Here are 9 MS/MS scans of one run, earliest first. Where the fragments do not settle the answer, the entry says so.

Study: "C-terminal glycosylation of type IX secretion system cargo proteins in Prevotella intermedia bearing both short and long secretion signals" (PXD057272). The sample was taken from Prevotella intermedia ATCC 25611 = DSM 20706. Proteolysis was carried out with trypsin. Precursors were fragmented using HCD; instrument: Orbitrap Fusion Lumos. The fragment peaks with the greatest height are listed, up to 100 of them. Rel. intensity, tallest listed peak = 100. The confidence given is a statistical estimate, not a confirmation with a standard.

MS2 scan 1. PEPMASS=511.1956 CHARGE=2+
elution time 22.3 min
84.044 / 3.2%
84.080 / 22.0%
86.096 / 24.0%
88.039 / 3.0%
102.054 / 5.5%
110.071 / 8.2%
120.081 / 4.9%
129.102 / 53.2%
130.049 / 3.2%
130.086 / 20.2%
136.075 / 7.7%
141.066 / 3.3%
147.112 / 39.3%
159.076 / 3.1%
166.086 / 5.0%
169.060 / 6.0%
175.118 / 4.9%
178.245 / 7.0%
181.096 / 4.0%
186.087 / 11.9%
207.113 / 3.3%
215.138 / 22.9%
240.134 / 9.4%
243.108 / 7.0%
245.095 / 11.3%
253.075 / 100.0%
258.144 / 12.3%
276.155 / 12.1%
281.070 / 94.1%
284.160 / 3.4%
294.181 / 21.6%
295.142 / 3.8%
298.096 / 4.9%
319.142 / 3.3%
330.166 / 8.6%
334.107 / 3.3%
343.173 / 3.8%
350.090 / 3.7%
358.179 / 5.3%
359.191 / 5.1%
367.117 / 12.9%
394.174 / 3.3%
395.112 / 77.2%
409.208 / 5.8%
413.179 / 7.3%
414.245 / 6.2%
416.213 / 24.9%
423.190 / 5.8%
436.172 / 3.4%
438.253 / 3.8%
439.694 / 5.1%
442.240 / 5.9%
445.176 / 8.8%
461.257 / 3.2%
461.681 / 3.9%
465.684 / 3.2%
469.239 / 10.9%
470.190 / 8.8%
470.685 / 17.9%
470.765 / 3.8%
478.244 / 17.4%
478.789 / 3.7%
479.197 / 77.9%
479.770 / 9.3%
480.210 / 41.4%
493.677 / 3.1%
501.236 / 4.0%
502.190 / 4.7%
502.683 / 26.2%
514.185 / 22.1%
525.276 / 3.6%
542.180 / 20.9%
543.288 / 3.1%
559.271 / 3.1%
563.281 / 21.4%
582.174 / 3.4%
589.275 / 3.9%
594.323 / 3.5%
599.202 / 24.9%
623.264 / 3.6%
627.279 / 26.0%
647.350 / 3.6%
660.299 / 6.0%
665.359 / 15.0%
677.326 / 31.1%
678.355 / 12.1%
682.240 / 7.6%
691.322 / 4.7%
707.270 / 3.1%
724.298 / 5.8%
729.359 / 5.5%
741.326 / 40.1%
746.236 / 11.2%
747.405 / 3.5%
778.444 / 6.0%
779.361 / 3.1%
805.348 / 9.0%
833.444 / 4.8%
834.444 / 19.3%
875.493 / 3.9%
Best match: C[Pyro-carbamidomethyl]HNFGM[Oxidation]EK, probability 0.90
Matched intensity: 66%
Fragment assignments: immonium E-H2O (84.044) | immonium K-NH3 (84.080) | immonium E (102.054) | immonium H (110.071) | immonium F (120.081) | y(1)-H2O (129.102) | y(1)-NH3 (130.086) | y(1) (147.112) | a(2) (253.075) | y(2)-H2O (258.144) | y(2) (276.155) | b(2) (281.070) | internal NFG (319.142) | internal GM[Oxidation]E (334.107) | y(3)-CH4SO (359.191) | a(3) (367.117) | b(3) (395.112) | y(4)-CH4SO (416.213) | y(3) (423.190) | y(7)²⁺ (439.694) | parent-CH4SO²⁺ (479.197) | y(4) (480.210) | parent-H2O²⁺ (502.190) | parent-NH3²⁺ (502.683) | a(4) (514.185) | b(4) (542.180) | y(5)-CH4SO (563.281) | b(5)-NH3 (582.174) | b(5) (599.202) | y(5) (627.279) | y(6)-CH4SO (677.326) | b(6)-CH4SO (682.240) | y(6)-NH3 (724.298) | y(6) (741.326) | b(6) (746.236)

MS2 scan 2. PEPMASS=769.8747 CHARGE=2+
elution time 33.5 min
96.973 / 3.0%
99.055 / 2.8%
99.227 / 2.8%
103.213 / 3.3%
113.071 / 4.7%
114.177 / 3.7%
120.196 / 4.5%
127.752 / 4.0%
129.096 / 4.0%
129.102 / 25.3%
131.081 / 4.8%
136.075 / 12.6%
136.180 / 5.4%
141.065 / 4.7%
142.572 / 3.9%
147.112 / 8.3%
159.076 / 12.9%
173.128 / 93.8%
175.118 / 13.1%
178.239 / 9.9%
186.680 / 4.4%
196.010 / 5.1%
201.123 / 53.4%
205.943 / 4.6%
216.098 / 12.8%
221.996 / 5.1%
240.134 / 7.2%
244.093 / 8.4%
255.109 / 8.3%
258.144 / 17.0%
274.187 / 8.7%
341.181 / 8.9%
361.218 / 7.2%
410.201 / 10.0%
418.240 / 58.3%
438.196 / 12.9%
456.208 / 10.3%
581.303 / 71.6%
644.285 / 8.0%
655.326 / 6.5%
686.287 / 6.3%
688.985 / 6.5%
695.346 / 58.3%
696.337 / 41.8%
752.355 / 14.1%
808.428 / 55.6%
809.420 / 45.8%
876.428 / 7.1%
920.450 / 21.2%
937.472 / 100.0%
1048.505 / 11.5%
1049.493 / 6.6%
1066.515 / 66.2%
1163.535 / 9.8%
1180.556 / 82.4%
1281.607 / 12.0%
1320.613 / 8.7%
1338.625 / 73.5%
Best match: SLGTNEQLN[Deamidated]YGSVR, probability 0.70; SLGTNEQ[Deamidated]LNYGSVR, probability 0.25
Too few site-determining ions to place the modification firmly.
Fragment assignments (first sequence): internal GT-CO (131.081) | immonium Y (136.075) | internal GT-H2O (141.065) | internal GT (159.076) | a(2) (173.128) | y(1) (175.118) | b(2) (201.123) | internal TN (216.098) | b(3)-H2O (240.134) | internal NE (244.093) | b(3) (258.144) | y(2) (274.187) | b(4)-H2O (341.181) | y(3) (361.218) | y(4) (418.240) | b(5)-NH3 (456.208) | y(5) (581.303) | y(6) (696.337) | y(7) (809.420) | y(8)-NH3 (920.450) | y(8) (937.472) | y(9)-H2O (1048.505) | y(9)-NH3 (1049.493) | y(9) (1066.515) | y(10)-NH3 (1163.535) | y(10) (1180.556) | y(11) (1281.607) | y(12)-H2O (1320.613) | y(12) (1338.625)

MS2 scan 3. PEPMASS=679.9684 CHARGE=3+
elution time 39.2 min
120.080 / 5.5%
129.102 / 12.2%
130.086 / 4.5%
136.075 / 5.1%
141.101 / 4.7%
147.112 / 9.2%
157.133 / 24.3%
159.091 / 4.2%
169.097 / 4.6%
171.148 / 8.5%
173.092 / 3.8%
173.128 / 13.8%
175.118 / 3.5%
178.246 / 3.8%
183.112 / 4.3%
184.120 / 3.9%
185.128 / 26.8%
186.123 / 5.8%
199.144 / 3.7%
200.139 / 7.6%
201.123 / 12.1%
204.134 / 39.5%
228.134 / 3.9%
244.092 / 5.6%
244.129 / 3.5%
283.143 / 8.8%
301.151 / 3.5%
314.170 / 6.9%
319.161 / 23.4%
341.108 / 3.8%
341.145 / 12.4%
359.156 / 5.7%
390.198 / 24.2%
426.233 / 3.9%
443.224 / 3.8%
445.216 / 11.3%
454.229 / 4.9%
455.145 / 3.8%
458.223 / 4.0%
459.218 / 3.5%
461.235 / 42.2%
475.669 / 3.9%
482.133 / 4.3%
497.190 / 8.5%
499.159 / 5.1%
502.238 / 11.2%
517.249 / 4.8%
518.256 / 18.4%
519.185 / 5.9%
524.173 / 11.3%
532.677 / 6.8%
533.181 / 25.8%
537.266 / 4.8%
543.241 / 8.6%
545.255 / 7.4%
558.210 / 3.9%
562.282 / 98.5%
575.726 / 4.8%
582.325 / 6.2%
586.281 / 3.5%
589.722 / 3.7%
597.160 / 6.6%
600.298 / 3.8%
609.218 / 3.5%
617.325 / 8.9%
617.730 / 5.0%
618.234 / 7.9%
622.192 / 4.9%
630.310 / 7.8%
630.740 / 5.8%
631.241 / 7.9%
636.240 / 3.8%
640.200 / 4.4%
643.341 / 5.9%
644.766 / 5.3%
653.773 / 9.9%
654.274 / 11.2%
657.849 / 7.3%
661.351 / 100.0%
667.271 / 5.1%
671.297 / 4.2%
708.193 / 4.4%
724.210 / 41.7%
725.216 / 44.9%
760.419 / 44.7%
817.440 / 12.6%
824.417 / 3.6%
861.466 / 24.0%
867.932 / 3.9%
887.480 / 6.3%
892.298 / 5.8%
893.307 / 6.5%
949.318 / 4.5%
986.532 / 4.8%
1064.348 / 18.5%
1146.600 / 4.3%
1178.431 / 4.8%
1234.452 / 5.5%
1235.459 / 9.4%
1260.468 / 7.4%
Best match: LAENDQPAGDLTVVTAADGK with an iron(III) ion in place of three protons (+52.911 Da); the site is not settled, probability 0.90
Source protein: Lipocalin-like domain-containing protein (CUB97_06975, A0A2M8M9W2)
Fragment assignments: y(1)-H2O (129.102) | y(1)-NH3 (130.086) | internal PA-CO (141.101) | y(1) (147.112) | a(2) (157.133) | internal PA (169.097) | internal VV-CO (171.148) | internal TA (173.092) | internal TV-CO (173.128) | internal TV-H2O (183.112) | b(2) (185.128) | y(2)-H2O (186.123) | internal VV (199.144) | internal TV (201.123) | y(2) (204.134) | internal EN (244.092) | internal TAA (244.129) | y(3)-H2O (301.151) | b(3) (314.170) | y(3) (319.161) | internal PAGD (341.145) | internal TAAD (359.156) | y(4) (390.198) | y(5)-H2O (443.224) | internal PAGDL (454.229) | y(5) (461.235) | y(6)-NH3 (545.255) | y(6) (562.282) | y(7)-H2O (643.341) | y(14)²⁺ (657.849) | y(7) (661.351) | b(6) (724.210) | y(8) (760.419) | y(9) (861.466) | b(8) (892.298) | b(8) iso1 (893.307) | b(9) (949.318) | b(10) (1064.348) | y(12) (1146.600) | b(12)-H2O (1260.468)

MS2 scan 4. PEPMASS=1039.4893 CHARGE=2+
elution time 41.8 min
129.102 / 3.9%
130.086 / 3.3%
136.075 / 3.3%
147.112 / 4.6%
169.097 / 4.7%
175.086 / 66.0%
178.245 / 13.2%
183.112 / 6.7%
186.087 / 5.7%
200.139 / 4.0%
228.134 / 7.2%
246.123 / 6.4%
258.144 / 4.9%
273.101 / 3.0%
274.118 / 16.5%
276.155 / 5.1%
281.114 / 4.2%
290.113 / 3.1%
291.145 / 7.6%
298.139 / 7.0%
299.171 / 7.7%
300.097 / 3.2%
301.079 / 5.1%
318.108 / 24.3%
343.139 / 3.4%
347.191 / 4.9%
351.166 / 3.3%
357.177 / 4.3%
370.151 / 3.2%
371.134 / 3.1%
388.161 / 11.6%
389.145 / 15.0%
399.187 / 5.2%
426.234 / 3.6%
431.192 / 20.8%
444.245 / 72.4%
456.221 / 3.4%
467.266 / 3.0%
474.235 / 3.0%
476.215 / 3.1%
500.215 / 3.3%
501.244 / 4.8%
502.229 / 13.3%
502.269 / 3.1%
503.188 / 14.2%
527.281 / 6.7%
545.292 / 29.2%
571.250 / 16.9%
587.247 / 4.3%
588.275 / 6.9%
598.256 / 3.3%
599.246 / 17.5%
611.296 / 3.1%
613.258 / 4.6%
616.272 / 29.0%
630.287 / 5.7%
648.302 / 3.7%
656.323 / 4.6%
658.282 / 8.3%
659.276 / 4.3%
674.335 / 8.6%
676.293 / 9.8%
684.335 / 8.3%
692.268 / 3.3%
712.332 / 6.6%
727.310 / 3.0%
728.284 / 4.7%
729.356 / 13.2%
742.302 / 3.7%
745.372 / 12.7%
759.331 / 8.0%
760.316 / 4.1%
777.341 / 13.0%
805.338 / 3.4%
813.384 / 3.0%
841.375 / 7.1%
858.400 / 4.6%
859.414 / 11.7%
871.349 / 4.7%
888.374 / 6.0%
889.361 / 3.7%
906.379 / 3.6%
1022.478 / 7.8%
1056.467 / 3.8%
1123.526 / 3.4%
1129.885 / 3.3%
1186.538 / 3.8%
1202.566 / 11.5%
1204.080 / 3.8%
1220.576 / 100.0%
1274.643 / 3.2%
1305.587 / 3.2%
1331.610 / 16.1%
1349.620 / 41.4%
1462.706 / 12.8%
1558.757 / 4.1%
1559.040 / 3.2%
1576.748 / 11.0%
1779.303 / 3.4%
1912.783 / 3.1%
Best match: IDW[Oxidation]ANIEPTYNAETPAEK, probability 0.75
Fragment assignments: y(1)-H2O (129.102) | y(1)-NH3 (130.086) | immonium Y (136.075) | y(1) (147.112) | internal PA (169.097) | internal AN (186.087) | internal NI-CO (200.139) | internal NI (228.134) | internal W[Oxidation]A-CO (246.123) | y(2)-H2O (258.144) | internal W[Oxidation]A (274.118) | y(2) (276.155) | internal DW[Oxidation]-CO (290.113) | internal PAE (298.139) | internal ANI (299.171) | internal DW[Oxidation] (318.108) | y(3) (347.191) | internal NIE (357.177) | internal W[Oxidation]AN (388.161) | internal DW[Oxidation]A (389.145) | internal AETP (399.187) | y(4)-H2O (426.234) | b(3) (431.192) | y(4) (444.245) | a(4) (474.235) | internal PTYN (476.215) | internal W[Oxidation]ANI (501.244) | b(4) (502.229) | internal DW[Oxidation]AN (503.188) | y(5)-H2O (527.281) | y(5) (545.292) | a(5) (588.275) | b(5)-H2O (598.256) | b(5)-NH3 (599.246) | b(5) (616.272) | y(6)-H2O (656.323) | y(6) (674.335) | internal PTYNAE (676.293) | b(6)-NH3 (712.332) | b(6) (729.356) | y(7) (745.372) | b(7)-NH3 (841.375) | b(7) (858.400) | y(8) (859.414) | y(9) (1022.478) | y(10) (1123.526) | y(11)-H2O (1202.566) | y(11) (1220.576) | y(12)-H2O (1331.610) | y(12) (1349.620) | y(13) (1462.706) | y(14) (1576.748)

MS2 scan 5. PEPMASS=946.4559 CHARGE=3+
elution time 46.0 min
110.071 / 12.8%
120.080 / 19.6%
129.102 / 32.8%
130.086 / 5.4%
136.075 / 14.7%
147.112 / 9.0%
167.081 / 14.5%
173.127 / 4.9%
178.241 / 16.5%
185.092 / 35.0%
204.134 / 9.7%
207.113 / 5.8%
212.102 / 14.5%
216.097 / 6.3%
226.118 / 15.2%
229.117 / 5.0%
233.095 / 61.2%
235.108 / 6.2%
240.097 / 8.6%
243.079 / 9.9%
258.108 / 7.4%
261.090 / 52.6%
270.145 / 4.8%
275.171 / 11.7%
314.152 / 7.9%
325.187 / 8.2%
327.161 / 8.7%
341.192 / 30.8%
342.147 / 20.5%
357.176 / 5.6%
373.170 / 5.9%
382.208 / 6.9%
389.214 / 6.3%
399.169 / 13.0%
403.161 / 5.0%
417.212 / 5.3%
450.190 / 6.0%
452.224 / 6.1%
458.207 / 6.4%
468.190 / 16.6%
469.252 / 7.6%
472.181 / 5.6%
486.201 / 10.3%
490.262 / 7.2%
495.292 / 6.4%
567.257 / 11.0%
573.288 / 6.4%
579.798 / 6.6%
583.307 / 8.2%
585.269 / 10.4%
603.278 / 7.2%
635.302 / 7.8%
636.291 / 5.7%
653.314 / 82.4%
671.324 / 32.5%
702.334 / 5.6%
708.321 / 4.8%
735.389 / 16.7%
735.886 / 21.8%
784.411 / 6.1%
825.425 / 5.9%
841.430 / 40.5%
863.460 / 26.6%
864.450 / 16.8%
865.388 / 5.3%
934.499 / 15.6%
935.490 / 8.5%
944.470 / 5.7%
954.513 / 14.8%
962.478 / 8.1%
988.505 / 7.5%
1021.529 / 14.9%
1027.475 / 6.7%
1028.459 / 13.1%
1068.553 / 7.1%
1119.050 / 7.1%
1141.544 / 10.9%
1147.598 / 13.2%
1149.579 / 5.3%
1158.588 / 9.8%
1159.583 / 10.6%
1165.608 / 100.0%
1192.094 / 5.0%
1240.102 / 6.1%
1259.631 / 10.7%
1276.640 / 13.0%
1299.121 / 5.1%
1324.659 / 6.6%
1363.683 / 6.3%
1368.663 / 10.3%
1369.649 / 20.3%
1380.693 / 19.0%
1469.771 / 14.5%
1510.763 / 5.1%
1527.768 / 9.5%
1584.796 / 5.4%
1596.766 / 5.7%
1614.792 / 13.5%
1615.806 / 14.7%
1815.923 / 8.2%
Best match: EMVGSVEQYSLSFSQPNLGIW[Oxidation]QHGK, probability 0.75
Fragment assignments: immonium H (110.071) | immonium F (120.080) | y(1)-H2O (129.102) | y(1)-NH3 (130.086) | immonium Y (136.075) | y(1) (147.112) | y(2) (204.134) | internal SF-CO (207.113) | internal PN (212.102) | internal SQ (216.097) | internal QP (226.118) | internal VE (229.117) | a(2) (233.095) | internal SF (235.108) | internal EQ-H2O (240.097) | b(2)-H2O (243.079) | internal EQ (258.108) | b(2) (261.090) | internal PNL (325.187) | y(3) (341.192) | b(3)-H2O (342.147) | internal VEQ (357.176) | internal GSVE (373.170) | internal PNLG (382.208) | b(4)-H2O (399.169) | y(4)-NH3 (452.224) | y(4) (469.252) | b(5)-H2O (486.201) | internal PNLGI (495.292) | y(10)²⁺ (583.307) | b(6)-H2O (585.269) | b(6) (603.278) | y(5) (671.324) | y(6) (784.411) | y(7) (841.430) | y(15)²⁺ (864.450) | y(8) (954.513) | y(9) (1068.553) | y(10) (1165.608) | y(11)-NH3 (1276.640) | y(12)-NH3 (1363.683) | y(12) (1380.693) | y(13) (1527.768) | y(14) (1614.792) | y(14) iso1 (1615.806)

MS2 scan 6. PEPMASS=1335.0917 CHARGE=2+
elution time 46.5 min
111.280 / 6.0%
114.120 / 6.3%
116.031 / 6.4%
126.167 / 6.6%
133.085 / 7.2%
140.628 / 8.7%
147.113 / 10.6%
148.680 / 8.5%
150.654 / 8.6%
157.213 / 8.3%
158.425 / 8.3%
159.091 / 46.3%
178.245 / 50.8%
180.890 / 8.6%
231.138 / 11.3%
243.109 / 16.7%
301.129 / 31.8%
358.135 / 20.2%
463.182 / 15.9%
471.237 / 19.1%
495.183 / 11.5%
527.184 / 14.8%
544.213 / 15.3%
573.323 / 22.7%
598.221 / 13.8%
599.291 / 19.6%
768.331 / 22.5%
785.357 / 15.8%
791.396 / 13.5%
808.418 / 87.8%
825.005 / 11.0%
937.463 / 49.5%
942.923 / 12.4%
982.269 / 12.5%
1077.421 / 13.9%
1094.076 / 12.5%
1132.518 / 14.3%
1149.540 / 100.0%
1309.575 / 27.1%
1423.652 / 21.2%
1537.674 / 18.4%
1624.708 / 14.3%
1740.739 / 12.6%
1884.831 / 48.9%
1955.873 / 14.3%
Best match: unidentified

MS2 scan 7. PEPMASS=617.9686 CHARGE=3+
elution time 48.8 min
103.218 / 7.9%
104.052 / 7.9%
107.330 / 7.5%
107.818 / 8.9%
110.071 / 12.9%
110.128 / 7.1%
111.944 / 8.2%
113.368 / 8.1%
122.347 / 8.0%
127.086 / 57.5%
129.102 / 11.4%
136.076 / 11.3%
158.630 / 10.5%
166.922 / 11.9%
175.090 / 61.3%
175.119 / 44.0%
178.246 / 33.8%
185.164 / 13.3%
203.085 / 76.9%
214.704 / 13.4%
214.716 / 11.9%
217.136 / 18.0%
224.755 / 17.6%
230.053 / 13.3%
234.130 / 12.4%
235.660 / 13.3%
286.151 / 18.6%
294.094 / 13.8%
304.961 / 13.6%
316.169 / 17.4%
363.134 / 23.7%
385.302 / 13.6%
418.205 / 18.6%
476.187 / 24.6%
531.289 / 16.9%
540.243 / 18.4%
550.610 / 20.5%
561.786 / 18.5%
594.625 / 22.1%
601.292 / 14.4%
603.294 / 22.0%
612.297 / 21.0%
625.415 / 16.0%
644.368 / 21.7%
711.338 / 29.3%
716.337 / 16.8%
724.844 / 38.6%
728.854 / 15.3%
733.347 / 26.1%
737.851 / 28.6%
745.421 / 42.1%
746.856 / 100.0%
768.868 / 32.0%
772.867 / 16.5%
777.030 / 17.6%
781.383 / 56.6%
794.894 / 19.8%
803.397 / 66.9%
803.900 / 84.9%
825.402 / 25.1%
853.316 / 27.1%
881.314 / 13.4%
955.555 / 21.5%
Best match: AMIANADATPLTLLNER, carrying a calcium ion in place of two protons (+37.947 Da) at an undetermined site, probability 0.90
Fragment assignments: immonium M (104.052) | a(2) (175.090) | y(1) (175.119) | b(2) (203.085) | y(2)-H2O (286.151) | b(3) (316.169) | y(3) (418.205) | y(4) (531.289) | y(15)³⁺ (550.610) | parent-NH3³⁺ (612.297) | y(5) (644.368) | y(13)-NH3²⁺ (724.844) | y(13)²⁺ (733.347) | y(6) (745.421) | y(14)²⁺ (768.868) | y(15)²⁺ (825.402) | y(8) (955.555)

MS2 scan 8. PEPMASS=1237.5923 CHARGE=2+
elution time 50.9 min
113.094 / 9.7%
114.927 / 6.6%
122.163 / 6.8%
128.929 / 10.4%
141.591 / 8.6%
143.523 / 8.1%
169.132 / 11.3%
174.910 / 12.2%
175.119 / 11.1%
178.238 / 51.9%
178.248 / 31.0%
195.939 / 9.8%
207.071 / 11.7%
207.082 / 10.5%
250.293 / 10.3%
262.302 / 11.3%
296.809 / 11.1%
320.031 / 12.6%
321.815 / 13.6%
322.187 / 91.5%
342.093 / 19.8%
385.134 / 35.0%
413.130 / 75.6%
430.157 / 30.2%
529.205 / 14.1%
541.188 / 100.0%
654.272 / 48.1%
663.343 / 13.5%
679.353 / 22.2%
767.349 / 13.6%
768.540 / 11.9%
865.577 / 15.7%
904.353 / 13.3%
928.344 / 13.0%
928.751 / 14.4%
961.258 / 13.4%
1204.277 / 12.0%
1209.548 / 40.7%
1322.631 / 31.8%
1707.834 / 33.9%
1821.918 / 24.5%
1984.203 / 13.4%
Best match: [Glu->pyro-Glu]-EDDAQIIGNTIINTEADKNDFR, probability 0.40
Fragment assignments: y(1) (175.119) | y(2) (322.187) | b(3) (342.093) | a(4) (385.134) | b(4) (413.130) | internal DDAQ (430.157) | b(5) (541.188) | b(6) (654.272) | y(5) (679.353) | b(7) (767.349) | y(10) (1209.548) | y(11) (1322.631) | y(15) (1707.834)

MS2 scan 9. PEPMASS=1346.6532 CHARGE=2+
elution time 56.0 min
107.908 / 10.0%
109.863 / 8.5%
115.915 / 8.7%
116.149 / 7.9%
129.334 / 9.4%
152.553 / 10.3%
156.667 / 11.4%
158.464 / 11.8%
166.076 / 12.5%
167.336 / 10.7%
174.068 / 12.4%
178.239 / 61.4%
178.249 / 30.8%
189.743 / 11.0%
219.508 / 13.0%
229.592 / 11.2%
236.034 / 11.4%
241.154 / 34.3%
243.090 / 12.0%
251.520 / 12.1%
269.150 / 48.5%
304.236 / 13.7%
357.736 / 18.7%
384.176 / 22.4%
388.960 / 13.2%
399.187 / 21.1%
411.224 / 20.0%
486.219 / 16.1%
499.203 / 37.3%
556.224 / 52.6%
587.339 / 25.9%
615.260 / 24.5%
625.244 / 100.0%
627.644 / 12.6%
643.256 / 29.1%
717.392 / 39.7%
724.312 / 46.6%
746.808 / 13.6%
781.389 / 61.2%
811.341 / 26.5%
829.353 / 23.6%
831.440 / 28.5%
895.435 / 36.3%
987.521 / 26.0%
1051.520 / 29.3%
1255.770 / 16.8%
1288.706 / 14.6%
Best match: [Delta:H(2)C(2)]-IEDDGSVSPVSDISTLGVNPNYLM[Oxidation]K, probability 0.40
Fragment assignments: a(2) (241.154) | b(2) (269.150) | b(3) (384.176) | internal PVSD (399.187) | b(4) (499.203) | b(5) (556.224) | a(6) (615.260) | b(6)-H2O (625.244) | b(6) (643.256) | y(6)-CH4SO (717.392) | b(7)-H2O (724.312) | y(6) (781.389) | b(8)-H2O (811.341) | b(8) (829.353) | y(7)-CH4SO (831.440) | y(7) (895.435) | y(9)-CH4SO (987.521) | y(9) (1051.520)